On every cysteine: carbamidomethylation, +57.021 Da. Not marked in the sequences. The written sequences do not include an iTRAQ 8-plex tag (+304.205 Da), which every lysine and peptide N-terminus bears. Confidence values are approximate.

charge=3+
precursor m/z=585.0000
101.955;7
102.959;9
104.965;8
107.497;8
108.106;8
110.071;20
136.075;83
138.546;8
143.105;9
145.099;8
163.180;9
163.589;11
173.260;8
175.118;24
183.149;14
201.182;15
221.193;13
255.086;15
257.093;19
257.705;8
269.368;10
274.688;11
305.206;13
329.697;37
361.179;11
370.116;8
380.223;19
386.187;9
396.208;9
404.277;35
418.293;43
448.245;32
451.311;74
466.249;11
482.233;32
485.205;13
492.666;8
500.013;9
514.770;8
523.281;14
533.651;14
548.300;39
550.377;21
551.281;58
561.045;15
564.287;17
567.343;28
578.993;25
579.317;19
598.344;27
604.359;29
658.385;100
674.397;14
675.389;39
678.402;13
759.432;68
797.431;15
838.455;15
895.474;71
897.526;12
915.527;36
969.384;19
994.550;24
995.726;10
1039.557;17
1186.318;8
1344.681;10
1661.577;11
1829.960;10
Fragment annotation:
imm. Y 136.08
y(1)+ 175.12
y(6)++ 329.70
y(7)++ 380.22
b(1)+ 404.28
y(4)+ 448.25
precursor-H2O+++ 578.99
precursor-NH3+++ 579.32
b(3)+ 604.36
y(6)+ 658.39
b(4)+ 675.39
y(7)+ 759.43
b(5)+ 838.46
b(6)+ 895.47
y(9)-H2O+ 897.53
y(9)+ 915.53
b(7)+ 994.55
Hits:
  VAQ(+0.98)AYGVTPISSVR | almost certain, 98%
Modifications: deamidation on Q3
Calculated monoisotopic mass: 1751.9725 Da
Cleavages seen: 9 of 13
Species: Phaeodactylum tricornutum

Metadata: Sample from Phaeodactylum tricornutum. The sample: material: cells. Enzymatic digestion was performed using trypsin. Instrument | LTQ Orbitrap Velos.